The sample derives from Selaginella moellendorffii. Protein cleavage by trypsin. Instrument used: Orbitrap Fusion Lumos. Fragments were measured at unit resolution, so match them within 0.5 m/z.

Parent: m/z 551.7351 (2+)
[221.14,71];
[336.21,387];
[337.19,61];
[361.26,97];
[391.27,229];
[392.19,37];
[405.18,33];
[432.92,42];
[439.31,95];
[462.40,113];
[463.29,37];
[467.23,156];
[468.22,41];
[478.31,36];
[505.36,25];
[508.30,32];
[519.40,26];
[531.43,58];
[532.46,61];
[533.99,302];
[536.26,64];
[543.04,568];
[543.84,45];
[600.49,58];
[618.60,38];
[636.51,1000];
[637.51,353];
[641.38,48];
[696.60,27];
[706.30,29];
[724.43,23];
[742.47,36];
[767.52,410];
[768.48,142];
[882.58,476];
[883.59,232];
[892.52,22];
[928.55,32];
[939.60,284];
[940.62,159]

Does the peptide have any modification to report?
No, none to report.

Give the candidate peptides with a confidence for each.
YGDMSSTWR (high, 99%)

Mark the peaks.
221.14 b_2; 336.21 b_3; 361.26 y_2; 439.31 a_4; 462.40 y_3; 463.29 y_3 13C; 467.23 b_4; 468.22 b_4 13C; 531.43 y_4-H2O; 532.46 y_4-NH3; 536.26 b_5-H2O; 543.04 prec-H2O^2; 636.51 y_5; 637.51 y_5 13C; 641.38 b_6; 724.43 b_7-H2O; 742.47 b_7; 767.52 y_6; 768.48 y_6 13C; 882.58 y_7; 883.59 y_7 13C; 928.55 b_8; 939.60 y_8; 940.62 y_8 13C

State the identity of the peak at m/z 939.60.
m/z 939.60 is identified as y_8, representing the last 8 residues (GDMSSTWR), charge 1+.